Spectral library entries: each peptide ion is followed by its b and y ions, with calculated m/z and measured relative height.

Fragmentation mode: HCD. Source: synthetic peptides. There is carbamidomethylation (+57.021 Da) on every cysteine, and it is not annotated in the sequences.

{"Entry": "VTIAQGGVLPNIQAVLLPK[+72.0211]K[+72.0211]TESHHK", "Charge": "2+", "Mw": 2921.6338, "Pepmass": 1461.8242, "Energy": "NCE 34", "mz": [1987.097,1873.054,1759.970,1631.911,1560.874,1461.806,1348.722,1235.638,1163.678,1138.585,1042.579,938.469,839.499,738.353,726.414,637.305,627.346,570.325,513.303,508.263,421.231,385.245,314.207,284.172,201.123], "intensity": [3,2,4,9,8,24,23,100,3,3,3,11,5,11,12,6,11,3,5,10,6,7,4,7,5], "ion": ["y16","y15","y14","y13","y12","y11","y10","y9","b12","y8","y17++","y7","b9","y6","b8","y5","b7","b6","b5","y4","y3","b4","b3","y2","b2"]}

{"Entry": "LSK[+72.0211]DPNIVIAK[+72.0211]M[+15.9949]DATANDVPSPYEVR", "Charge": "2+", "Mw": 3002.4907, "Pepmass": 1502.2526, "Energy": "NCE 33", "mz": [1951.907,1418.691,946.499,939.515,847.431,840.446,727.362,663.346,516.266,175.119], "intensity": [12,19,38,13,100,20,22,22,9,17], "ion": ["y17","y13","y8","b8","y7","b7","b6","y5","b4","y1"]}

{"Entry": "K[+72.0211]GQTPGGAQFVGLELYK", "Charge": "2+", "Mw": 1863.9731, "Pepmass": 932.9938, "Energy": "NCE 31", "mz": [1555.812,1479.784,1378.737,1313.685,1281.684,1224.662,1200.601,1167.641,1143.579,1096.604,1044.511,968.545,897.442,821.477,804.425,769.384,740.396,722.408,698.347,689.872,665.387,657.346,641.346,641.325,600.804,584.304,572.293,552.303,522.759,487.251,423.260,386.203,385.196,310.176,258.145,147.113], "intensity": [2,11,100,1,7,9,2,16,1,16,2,17,2,24,3,4,6,40,3,23,6,20,3,3,5,3,3,19,3,41,14,100,11,26,64,23], "ion": ["b15","y14","y13","b13","y12","y11","b12","y10","b11","y9","b10","y8","b9","y7","y15++","b8","y14++","y6","b7","y13++","y5","b13++","y12++","b6","b12++","b5","b11++","y4","b10++","b4","y3","b3","b8++","y2","b2","y1"]}

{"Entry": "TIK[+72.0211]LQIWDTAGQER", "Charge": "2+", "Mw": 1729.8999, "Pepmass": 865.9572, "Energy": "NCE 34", "mz": [1516.775,1316.659,1203.575,1075.517,962.433,776.353,769.482,661.326,656.398,560.279,528.339,489.242,432.220,415.255,304.162,215.139,175.119], "intensity": [16,57,59,62,100,34,3,59,5,11,10,15,3,69,7,12,20], "ion": ["y12","y11","y10","y9","y8","y7","b6","y6","b5","y5","b4","y4","y3","b3","y2","b2","y1"]}

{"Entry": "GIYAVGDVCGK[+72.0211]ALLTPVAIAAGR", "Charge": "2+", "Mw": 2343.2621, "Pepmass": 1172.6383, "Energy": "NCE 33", "mz": [1840.995,1409.848,1352.826,1152.710,1081.673,986.035,968.589,855.505,775.398,754.457,676.330,561.303,558.336,504.282,487.299,405.213,374.215,334.176,303.178,232.140,175.119,171.113], "intensity": [8,43,19,69,47,5,60,67,6,100,5,5,24,9,16,46,41,65,12,11,21,14], "ion": ["y18","y14","y13","y12","y11","b19++","y10","y9","b8","y8","b7","b6","y6","b5","y5","b4","y4","b3","y3","y2","y1","b2"]}

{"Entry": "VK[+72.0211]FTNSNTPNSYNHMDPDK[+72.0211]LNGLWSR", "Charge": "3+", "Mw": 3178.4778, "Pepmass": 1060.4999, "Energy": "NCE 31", "mz": [1754.828,1640.785,1503.726,1440.654,1425.664,1372.686,1367.120,1316.596,1259.574,1257.659,1216.058,1160.606,1159.037,1108.513,1061.526,1059.987,1002.965,964.473,959.449,904.407,877.918,863.426,845.463,770.357,749.383,732.379,662.351,629.333,618.336,588.288,561.314,548.308,448.230,447.260,300.192,262.151,175.119], "intensity": [1,1,2,11,1,4,9,9,7,15,4,1,8,16,100,15,4,2,2,2,1,1,3,1,1,6,1,3,4,1,1,4,4,13,43,4,7], "ion": ["y14","y13","y12","y24++","b12","y11","y23++","y22++","y21++","y10","y20++","y9","y19++","y18++","b9","y17++","y16++","b8","y15++","b15++","y14++","b7","y7","b13++","b6","y6","b5","y10++","y5","b10++","y4","b4","y3","b3","b2","y2","y1"]}

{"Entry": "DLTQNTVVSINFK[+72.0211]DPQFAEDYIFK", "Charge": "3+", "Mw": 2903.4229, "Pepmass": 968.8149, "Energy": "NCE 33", "mz": [1572.758,1372.642,1257.615,1160.562,1032.504,885.435,871.452,814.398,772.384,685.356,673.315,629.311,572.267,570.329,458.225,407.265,330.166,294.181,229.118,147.113], "intensity": [7,37,100,8,37,29,6,16,9,20,15,22,7,22,6,7,14,29,29,23], "ion": ["y12","y11","y10","y9","y8","y7","b8","y6","b7","y5","b6","y10++","b5","y4","b4","y3","b3","y2","b2","y1"]}

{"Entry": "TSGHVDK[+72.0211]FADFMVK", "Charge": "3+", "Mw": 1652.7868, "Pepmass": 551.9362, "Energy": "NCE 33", "mz": [1408.620,1277.580,1271.634,1172.566,1130.511,1057.539,944.447,857.423,797.379,776.877,733.361,710.354,704.850,639.317,597.263,565.759,524.290,508.246,482.236,472.727,429.215,399.193,383.167,377.222,355.681,246.181,189.087,147.113], "intensity": [2,4,14,19,8,9,17,41,76,15,5,100,7,63,39,3,52,2,36,4,3,19,25,24,3,49,9,37], "ion": ["b12","b11","y10","y9","b10","y8","b8","y7","b7","y13++","y12++","y6","y11++","y5","b6","b10++","y4","b9++","b5","b8++","y7++","b7++","b4","y3","y6++","y2","b2","y1"]}

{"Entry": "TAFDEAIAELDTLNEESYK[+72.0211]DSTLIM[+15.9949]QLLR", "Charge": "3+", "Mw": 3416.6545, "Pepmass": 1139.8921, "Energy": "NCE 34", "mz": [1277.590,1176.542,1061.515,435.187,175.119], "intensity": [45,42,86,21,100], "ion": ["b12","b11","b10","b4","y1"]}

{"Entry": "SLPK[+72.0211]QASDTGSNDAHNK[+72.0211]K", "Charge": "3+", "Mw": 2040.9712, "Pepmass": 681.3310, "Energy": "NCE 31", "mz": [1544.694,1416.635,1345.598,1258.591,1258.566,1144.548,1143.539,1042.491,985.470,921.435,899.447,898.438,872.908,848.382,784.395,772.850,708.821,697.388,673.303,669.368,629.787,626.351,598.331,572.778,572.273,521.749,498.292,493.239,461.272,449.723,392.701,347.229,335.188,299.669,298.176,201.123,147.113], "intensity": [8,16,8,1,8,4,19,13,6,84,6,17,24,8,25,32,32,7,26,19,12,1,24,24,35,18,9,17,28,11,9,18,23,10,100,43,21], "ion": ["y14","y13","y12","b12","y11","b11","y10","y9","y8","y16++","b8","y7","y15++","b16++","y6","y14++","y13++","b6","y12++","y5","y11++","b5","y4","b11++","y10++","y9++","b4","y8++","y3","y7++","y6++","y2","y5++","y4++","b3","b2","y1"]}

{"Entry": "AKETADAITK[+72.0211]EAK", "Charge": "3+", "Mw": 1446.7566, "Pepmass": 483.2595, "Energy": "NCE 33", "mz": [800.415,761.440,687.331,648.356,616.294,547.309,501.267,430.230,347.193,329.182,324.682,308.650,218.150,200.139,147.113], "intensity": [3,7,26,77,12,22,6,7,14,14,5,3,19,7,100], "ion": ["b8","y6","b7","y5","b6","y4","b5","b4","y3","b3","y5++","b6++","y2","b2","y1"]}

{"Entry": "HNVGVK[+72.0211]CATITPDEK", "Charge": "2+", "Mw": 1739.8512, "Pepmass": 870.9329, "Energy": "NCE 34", "mz": [874.452,803.415,707.383,702.367,617.803,589.283,517.745,507.267,488.235,408.199,391.182,351.178,276.155,252.109,147.113], "intensity": [8,13,19,6,45,45,13,19,100,6,13,20,37,68,15], "ion": ["y8","y7","b6","y6","y10++","y5","y9++","b5","y4","b4","y3","b3","y2","b2","y1"]}